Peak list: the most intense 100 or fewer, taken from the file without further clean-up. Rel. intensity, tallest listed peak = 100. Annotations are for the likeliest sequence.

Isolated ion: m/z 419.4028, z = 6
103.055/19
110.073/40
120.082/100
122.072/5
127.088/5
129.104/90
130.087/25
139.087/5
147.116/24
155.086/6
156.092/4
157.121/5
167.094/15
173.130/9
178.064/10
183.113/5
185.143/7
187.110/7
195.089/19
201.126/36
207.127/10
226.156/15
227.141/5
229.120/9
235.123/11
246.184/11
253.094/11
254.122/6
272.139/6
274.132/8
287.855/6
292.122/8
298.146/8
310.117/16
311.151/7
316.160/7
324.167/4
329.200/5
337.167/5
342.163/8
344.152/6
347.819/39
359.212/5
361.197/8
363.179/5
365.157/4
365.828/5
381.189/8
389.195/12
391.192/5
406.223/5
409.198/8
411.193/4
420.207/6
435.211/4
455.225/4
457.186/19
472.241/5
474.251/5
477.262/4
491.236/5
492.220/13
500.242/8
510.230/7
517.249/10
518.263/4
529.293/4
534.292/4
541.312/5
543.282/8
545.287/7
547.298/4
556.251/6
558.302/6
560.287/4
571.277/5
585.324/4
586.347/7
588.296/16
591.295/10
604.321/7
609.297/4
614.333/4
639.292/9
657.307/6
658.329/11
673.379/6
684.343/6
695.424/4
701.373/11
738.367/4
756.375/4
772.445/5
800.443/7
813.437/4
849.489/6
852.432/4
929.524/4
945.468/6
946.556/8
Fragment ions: 147.116 y1 | 246.184 y2 | 695.424 y6 | 849.489 y8 | 946.556 y9 | 586.347 y11²⁺ | 342.163 b3 | 457.186 b4 | 556.251 b5 | 657.307 b6 | 756.375 b7 | 500.242 b9²⁺ | 129.104 y1-H2O | 130.087 y1-NH3 | 929.524 y9-NH3 | 639.292 b6-H2O | 738.367 b7-H2O | 491.236 b9-H2O²⁺ | 310.117 internal GHD | 337.167 internal HQA | 363.179 internal PHQ | 389.195 internal PGPH | 472.241 internal KDID | 588.296 internal PGPHQA | 110.073 Imm-H | 120.082 Imm-F
Possible identities: {"FGHDVTVKDIDLPKPGPHQALVK": "99%"}
Modified residues: none | Chemical formula: C115H183N31O32 | Theoretical neutral mass: 2510.3645 Da | Matched intensity: 44% | From protein: Alcohol dehydrogenase (Cgl2807, Q8NLX9) | Residues: 17-39 | Organism: Corynebacterium glutamicum | Order taken from the database: F1-H3, K8-D9, I10-L12, P13-K14, G16-P17, H18-L21

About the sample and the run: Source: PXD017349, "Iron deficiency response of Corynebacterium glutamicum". Source organism: Corynebacterium glutamicum ATCC 13032. Conditions of this sample: strain: ATCC 13032; genotype: wild type; material: cells; medium: glucose minimal medium; time: late exponential phase; treatment: regular iron; dose: 36 µM iron. Proteins were digested with trypsin. Instrument = TripleTOF 6600.